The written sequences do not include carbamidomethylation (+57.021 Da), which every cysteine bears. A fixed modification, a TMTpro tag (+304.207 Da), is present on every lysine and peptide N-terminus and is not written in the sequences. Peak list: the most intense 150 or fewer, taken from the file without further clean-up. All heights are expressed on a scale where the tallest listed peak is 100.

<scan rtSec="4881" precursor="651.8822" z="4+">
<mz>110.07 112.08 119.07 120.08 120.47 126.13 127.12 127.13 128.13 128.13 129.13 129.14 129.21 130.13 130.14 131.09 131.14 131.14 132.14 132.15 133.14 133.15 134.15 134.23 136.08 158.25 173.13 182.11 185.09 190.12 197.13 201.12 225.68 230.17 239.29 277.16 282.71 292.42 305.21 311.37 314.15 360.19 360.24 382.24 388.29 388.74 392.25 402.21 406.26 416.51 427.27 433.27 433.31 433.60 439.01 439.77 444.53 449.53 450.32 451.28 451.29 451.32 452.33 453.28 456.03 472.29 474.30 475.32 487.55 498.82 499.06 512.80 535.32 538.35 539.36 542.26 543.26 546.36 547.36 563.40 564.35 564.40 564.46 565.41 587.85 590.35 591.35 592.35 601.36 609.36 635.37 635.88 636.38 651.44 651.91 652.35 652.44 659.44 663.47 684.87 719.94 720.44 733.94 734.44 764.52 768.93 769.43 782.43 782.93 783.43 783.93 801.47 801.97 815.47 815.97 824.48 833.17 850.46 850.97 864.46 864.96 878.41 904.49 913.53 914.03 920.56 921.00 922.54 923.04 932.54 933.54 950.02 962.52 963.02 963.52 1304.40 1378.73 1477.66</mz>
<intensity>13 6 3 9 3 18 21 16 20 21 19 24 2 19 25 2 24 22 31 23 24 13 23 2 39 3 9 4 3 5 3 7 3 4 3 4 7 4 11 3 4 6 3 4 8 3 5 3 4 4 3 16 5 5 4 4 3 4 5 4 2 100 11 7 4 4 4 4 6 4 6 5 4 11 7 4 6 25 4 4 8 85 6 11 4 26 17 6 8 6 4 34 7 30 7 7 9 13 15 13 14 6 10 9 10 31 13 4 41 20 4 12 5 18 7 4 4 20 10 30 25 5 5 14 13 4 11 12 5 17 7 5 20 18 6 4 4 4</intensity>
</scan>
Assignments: y1+ (451.32) | y2+ (564.40) | y2++ (282.71) | y3+ (663.47) | y4+ (764.52) | b1+ (433.27) | b2+ (546.36) | b3+ (659.44) | b6+ (932.54) | b8++ (601.36) | b9++ (684.87) | b11++ (782.93) | b12++ (864.46) | b13++ (921.00) | y1-H2O+ (433.31) | b9-H3PO4++ (635.88) | b11-H3PO4++ (733.94) | b12-H3PO4++ (815.47) | b14-H3PO4++ (922.54) | b14-H2O++ (962.52) | int(LS-CO) (173.13) | int(PV) (197.13) | int(LS) (201.12) | int(YL) (277.16) | int(PVY) (360.19) | immonium Y (136.08) | whole tag (305.21) | reporter (126.13) | reporter (127.12) | reporter (127.13) | reporter (128.13) | reporter (128.13) | reporter (129.13) | reporter (129.14) | reporter (130.13) | reporter (130.14) | reporter (131.14) | reporter (131.14) | reporter (132.14) | reporter (132.15) | reporter (133.14) | reporter (133.15) | reporter (134.15) | y1+ M+1 (452.33) | b2+ M+1 (547.36) | y2+ M+1 (565.41) | b9-H3PO4++ M+1 (636.38) | b11-H3PO4++ M+1 (734.44) | b11++ M+1 (783.43) | b11++ M+2 (783.93) | b12-H3PO4++ M+1 (815.97) | b12++ M+1 (864.96) | b14-H3PO4++ M+1 (923.04) | b6+ M+1 (933.54) | b14-H2O++ M+1 (963.02) | b14-H2O++ M+2 (963.52)
Best hit: QILSADLRS(ph)PVYLTVLK
Confidence: confident
Modifications: phosphorylation on S9 | Formula: C104[13C]14H201N24[15N]4O34P | Monoisotopic mass: 2603.4949 Da | Matched intensity: 66% | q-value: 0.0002 | Protein match: Puromycin-sensitive aminopeptidase (NPEPPS, P55786) | Protein positions: 737-753

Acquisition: The sample derives from Homo sapiens. Conditions of this sample: strain: HEC-50B; material: cells; time: 12 days culture; extract: phosphopeptides (Fe-NTA enrichment); mixed conditions: wild type and MAPK14 knockout, 2D monolayer and 3D spheroid; fraction: 3. Digested with trypsin. Instrument = Orbitrap Exploris 480; fragmentation = HCD.